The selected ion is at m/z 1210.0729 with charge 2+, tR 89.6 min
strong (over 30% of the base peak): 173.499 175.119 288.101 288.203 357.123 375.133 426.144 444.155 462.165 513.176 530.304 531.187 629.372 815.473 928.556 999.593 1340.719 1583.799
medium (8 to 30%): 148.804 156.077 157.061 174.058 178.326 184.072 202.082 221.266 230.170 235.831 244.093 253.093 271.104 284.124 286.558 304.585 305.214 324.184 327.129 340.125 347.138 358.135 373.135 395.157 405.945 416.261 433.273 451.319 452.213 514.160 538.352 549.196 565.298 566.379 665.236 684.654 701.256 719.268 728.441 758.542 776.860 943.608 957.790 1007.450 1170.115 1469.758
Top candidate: [Acetyl]-MNSSSSTVNEEPDALSVVNQLR (very high, 99%)
PTMs: acetylation on the N-terminus; Elemental formula: C98H163N29O40S; Calculated mass: 2418.1333 Da; Error: -0.8 ppm; Bond coverage: 17 of 21; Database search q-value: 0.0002; Source protein: Armadillo repeat-containing protein 1 (Armc1, A0A9K3Y717); Order taken from the database: S6-V8, E11-D13
Identified fragments: y1 = 175.119, y2 = 288.203, y3 = 416.261, y4 = 530.304, y5 = 629.372, y6 = 728.441, y7 = 815.473, y8 = 928.556, y9 = 999.593, y12 = 1340.719, y13 = 1469.758, y14 = 1583.799, b1 = 174.058, b2 = 288.101, b3 = 375.133, b4 = 462.165, b5 = 549.196, b3-H2O = 357.123, b4-H2O = 444.155, b5-H2O = 531.187, b7-H2O = 719.268, a3 = 347.138, NS-H2O internal = 184.072, NS internal = 202.082, NE internal = 244.093, PDA internal = 284.124, NEE internal = 373.135

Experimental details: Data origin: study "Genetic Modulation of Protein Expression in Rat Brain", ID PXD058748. Organism(s): Rattus norvegicus. Experimental condition: material: whole brain. Peptides were produced with trypsin as the protease. Instrument: Orbitrap Fusion (fragmentation by HCD).